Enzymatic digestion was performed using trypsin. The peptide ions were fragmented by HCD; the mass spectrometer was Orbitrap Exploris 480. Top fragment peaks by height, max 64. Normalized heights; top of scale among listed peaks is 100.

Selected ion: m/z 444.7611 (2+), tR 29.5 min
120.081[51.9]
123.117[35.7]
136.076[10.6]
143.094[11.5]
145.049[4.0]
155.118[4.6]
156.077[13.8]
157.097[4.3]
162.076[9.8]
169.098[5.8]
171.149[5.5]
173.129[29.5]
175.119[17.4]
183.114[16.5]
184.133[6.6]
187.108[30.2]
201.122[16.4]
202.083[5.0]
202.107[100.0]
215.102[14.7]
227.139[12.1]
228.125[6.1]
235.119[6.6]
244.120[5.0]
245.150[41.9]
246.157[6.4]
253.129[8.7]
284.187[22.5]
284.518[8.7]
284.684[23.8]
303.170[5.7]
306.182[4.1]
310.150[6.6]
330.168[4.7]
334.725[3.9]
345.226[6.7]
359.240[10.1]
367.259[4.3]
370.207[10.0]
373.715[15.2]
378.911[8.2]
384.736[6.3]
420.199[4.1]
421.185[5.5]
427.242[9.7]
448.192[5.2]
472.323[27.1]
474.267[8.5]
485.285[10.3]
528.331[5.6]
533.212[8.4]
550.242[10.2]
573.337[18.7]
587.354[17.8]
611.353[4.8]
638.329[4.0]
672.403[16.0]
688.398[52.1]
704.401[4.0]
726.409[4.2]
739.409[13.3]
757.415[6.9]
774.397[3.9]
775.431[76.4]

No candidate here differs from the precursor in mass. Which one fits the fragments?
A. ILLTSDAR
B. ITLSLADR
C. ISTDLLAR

Selected: C, ISTDLLAR. How many b and y ions does each candidate match? 4 for A, 4 for B and 8 for C.

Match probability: 99%
Peak annotations:
mz,ion
175.119,y1
246.157,y2
359.240,y3
472.323,y4
587.354,y5
688.398,y6
775.431,y7
201.122,b2
757.415,y7-18
183.114,b2-18
173.129,a2
330.168,internal TDL